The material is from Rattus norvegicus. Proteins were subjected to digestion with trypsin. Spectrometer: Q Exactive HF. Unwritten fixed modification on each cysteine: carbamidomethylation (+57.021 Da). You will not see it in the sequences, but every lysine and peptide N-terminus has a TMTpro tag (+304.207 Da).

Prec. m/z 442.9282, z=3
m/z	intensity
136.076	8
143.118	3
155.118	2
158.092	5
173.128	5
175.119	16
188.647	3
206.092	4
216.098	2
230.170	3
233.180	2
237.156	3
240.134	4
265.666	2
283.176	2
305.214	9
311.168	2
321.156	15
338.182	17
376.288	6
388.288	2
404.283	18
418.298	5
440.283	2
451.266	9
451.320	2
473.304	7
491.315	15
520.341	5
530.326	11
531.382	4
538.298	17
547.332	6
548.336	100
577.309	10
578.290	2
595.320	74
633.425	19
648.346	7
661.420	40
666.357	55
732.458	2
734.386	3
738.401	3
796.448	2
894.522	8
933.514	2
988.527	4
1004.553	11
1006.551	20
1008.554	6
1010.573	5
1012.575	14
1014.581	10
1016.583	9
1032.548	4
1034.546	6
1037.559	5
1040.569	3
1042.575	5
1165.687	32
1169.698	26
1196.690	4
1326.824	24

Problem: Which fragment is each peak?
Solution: 175.119 [y1] | 338.182 [y2] | 451.266 [y3] | 538.298 [y4] | 595.320 [y5] | 666.357 [y6] | 404.283 [b1] | 491.315 [b2] | 548.336 [b3] | 661.420 [b4] | 732.458 [b5] | 158.092 [y1-NH3] | 321.156 [y2-NH3] | 577.309 [y5-H2O] | 578.290 [y5-NH3] | 648.346 [y6-H2O] | 473.304 [b2-H2O] | 530.326 [b3-H2O] | 376.288 [a1] | 520.341 [a3] | 633.425 [a4] | 216.098 [int. AGS] | 136.076 [immonium Y] | 305.214 [cleaved tag]

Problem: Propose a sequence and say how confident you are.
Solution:
1. VSGLAGSIYR (firm)

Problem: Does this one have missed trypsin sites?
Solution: No site was missed.